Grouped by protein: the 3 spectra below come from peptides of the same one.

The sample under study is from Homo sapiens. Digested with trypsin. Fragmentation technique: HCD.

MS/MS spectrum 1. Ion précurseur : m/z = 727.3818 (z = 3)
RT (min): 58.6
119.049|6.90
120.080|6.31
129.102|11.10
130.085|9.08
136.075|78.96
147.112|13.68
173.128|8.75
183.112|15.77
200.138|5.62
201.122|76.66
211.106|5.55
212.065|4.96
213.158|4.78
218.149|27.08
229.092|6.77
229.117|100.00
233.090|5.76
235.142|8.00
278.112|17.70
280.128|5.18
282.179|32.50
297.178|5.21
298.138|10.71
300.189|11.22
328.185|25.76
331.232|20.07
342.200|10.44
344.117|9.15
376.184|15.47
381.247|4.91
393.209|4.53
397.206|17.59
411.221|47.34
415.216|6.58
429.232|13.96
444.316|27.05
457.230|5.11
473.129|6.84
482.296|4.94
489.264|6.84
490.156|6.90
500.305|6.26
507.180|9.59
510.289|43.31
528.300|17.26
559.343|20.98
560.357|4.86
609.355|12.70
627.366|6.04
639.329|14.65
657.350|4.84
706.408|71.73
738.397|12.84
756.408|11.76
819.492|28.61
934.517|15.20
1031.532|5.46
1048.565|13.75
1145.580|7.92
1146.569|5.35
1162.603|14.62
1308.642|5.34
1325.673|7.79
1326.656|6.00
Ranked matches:
#1 VEVSIVEVYNNDIFDLLAK: 0.99
Identified fragments:
120.080	imm. F
129.102	y1-H2O
130.085	y1-NH3
136.075	imm. Y
147.112	y1
200.138	y2-H2O
201.122	a2
211.106	b2-H2O
213.158	int IV
218.149	y2
229.092	int NN
229.117	b2
278.112	int YN
300.189	a3
328.185	b3
331.232	y3
342.200	int IVE
344.117	int NND
376.184	int DIF
397.206	b4-H2O
415.216	b4
429.232	int EVSI
444.316	y4
489.264	int IFDL
500.305	a5
507.180	int YNND
510.289	b5-H2O
528.300	b5
559.343	y5
609.355	b6-H2O
627.366	b6
706.408	y6
738.397	b7-H2O
756.408	b7
819.492	y7
934.517	y8
1031.532	y9-NH3
1048.565	y9
1145.580	y10-NH3
1162.603	y10
1308.642	y11-NH3
1325.673	y11

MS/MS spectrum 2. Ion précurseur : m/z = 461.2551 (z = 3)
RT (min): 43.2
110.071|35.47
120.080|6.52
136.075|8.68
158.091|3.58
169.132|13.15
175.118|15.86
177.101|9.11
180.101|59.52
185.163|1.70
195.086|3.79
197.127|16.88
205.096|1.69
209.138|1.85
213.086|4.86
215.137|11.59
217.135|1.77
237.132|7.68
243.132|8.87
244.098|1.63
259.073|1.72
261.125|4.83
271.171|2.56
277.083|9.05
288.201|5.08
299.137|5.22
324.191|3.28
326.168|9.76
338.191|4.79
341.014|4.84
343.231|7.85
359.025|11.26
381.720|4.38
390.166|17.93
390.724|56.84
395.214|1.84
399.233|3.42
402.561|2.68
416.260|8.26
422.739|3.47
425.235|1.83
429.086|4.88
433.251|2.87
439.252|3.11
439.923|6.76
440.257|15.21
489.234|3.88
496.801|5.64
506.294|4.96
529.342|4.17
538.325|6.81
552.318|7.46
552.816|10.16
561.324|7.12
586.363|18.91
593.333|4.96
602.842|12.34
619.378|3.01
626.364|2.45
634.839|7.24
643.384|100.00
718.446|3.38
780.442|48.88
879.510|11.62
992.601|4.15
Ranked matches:
#1 LM(+15.99)ELVHGGLQLR: 0.99
Identified fragments:
110.071	imm. H
158.091	y1-NH3
175.118	y1
195.086	int HG
197.127	b2-CH4SO
209.138	int VH-CO
215.137	int EL-CO
237.132	int VH
243.132	int EL
259.073	int M(+15.99)E-H2O
261.125	b2
271.171	y2-NH3
277.083	int M(+15.99)E
288.201	y2
326.168	b3-CH4SO
390.166	b3
390.724	y7²⁺
399.233	y3-NH3
416.260	y3
439.252	b4-CH4SO
439.923	precursor-CH4SO³⁺
440.257	y8²⁺
489.234	int M(+15.99)ELV
496.801	y9²⁺
529.342	y4
552.318	y10-H2O²⁺
552.816	y10-H2O²⁺ iso1
561.324	y10²⁺
586.363	y5
602.842	y11-CH4SO²⁺
626.364	y6-NH3
634.839	y11²⁺
643.384	y6
780.442	y7
879.510	y8
992.601	y9

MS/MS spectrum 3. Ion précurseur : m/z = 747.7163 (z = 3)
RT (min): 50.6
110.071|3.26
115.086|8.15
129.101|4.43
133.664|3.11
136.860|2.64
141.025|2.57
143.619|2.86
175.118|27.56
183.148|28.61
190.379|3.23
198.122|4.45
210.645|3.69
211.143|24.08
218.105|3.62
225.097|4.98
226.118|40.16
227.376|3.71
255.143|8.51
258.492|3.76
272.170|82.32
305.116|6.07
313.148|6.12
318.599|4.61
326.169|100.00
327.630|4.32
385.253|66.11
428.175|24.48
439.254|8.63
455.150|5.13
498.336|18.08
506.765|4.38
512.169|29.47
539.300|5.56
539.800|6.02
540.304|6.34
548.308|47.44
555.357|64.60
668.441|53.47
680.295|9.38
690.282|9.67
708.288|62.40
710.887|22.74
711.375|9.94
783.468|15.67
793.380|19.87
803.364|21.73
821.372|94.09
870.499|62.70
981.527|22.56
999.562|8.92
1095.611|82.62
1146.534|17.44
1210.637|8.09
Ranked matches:
#1 HSDDGPVLPLDPQSDLGIIPR: 0.99
Identified fragments:
110.071	imm. H
175.118	y1
183.148	int LP-CO
198.122	int PQ-CO
211.143	int LP
225.097	b2
226.118	int PQ
255.143	y2-NH3
272.170	y2
305.116	b6²⁺
313.148	int PQS
326.169	int PLD
385.253	y3
428.175	int DPQS
439.254	int LPLD
455.150	b4
498.336	y4
512.169	b5
539.300	y10-H2O²⁺
539.800	y10-NH3²⁺
540.304	y10-NH3²⁺ iso1
548.308	y10²⁺
555.357	y5
668.441	y6
680.295	a7
690.282	b7-H2O
708.288	b7
710.887	y13²⁺
783.468	y7
793.380	a8
803.364	b8-H2O
821.372	b8
870.499	y8
981.527	y9-NH3
1095.611	y10
1146.534	b11
1210.637	y11

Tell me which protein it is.
Kinesin-like protein KIF25 (KIF25, Q9UIL4).

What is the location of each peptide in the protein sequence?
HSDDGPVLPLDPQSDLGIIPR (79-99), VEVSIVEVYNNDIFDLLAK (118-136), LMELVHGGLQLR (173-184).

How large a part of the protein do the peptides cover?
14% of the sequence (52 out of 384 residues).